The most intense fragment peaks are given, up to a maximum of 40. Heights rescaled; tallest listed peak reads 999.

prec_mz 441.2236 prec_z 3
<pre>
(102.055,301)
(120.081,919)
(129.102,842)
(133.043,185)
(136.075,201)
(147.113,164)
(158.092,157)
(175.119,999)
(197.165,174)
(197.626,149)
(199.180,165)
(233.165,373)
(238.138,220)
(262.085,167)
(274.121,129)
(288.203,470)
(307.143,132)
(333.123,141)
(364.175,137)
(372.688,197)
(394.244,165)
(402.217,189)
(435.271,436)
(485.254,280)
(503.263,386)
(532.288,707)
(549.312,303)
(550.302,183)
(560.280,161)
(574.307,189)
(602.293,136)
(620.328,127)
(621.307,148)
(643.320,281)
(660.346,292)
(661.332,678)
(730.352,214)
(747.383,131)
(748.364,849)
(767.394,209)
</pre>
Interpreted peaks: 102.055 is E immonium | 120.081 is F immonium | 133.043 is C(cam) immonium | 158.092 is y1-NH3 | 175.119 is y1 | 262.085 is int. C(+57.02)T | 274.121 is int. IC(+57.02) | 288.203 is y2 | 333.123 is int. C(+57.02)TA | 402.217 is b3 | 435.271 is y3 | 485.254 is b4-H2O | 503.263 is b4 | 532.288 is y4 | 574.307 is b5 | 643.320 is b6-H2O | 661.332 is b6 | 730.352 is y6-H2O | 748.364 is y6
Hits:
1. KIC(+57.02)TASEN(-17.03)FLR (confidence 75%)
Measured neutral mass: 1320.649 Da

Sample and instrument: Taxonomy: Mus musculus. The sample: genotype: wild type; material: forebrain; extract: integral membrane fraction (carbonate-extracted); time: adult. Digestion: trypsin.